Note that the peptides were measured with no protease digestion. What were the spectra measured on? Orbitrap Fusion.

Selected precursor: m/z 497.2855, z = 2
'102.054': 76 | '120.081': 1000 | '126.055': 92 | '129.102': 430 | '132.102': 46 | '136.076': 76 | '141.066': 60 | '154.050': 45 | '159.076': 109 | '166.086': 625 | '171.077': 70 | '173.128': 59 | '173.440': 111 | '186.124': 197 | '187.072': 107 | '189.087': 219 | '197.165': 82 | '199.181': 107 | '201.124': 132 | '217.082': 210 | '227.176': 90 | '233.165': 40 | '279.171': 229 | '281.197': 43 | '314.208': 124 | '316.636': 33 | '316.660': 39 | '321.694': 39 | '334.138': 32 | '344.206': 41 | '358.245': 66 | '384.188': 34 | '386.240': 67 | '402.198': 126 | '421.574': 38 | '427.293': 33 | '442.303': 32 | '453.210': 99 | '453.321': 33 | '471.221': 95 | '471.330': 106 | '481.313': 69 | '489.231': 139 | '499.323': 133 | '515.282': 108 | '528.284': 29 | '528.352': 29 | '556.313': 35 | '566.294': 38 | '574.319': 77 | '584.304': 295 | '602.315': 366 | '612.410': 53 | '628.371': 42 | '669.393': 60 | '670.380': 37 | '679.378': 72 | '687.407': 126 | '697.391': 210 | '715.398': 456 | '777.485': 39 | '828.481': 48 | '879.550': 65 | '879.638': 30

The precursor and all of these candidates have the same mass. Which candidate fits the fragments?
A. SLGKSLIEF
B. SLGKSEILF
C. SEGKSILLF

Choose C, SEGKSILLF. The counts of b and y ions that match are 4 for A, 7 for B and 9 for C.

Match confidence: almost certain, 99%
Marked peaks:
immonium F 120.081
y1 166.086
b7 715.398
b6 602.315
b6-H2O 584.304
y2 279.171
a2 189.087
b2 217.082
b7-H2O 697.391
int. GK 186.124
b5 489.231
int. SI 201.124
b4 402.198
a7 687.407
int. SIL 314.208
int. EG-CO 159.076
int. EG 187.072
int. IL-CO 199.181
b5-H2O 471.221
int. IL 227.176
a6 574.319
immonium E 102.054
int. GKSI 386.240
int. SI-CO 173.128
b8 828.481
y7 777.485
b4-H2O 384.188
int. SILL 427.293
int. KSIL 442.303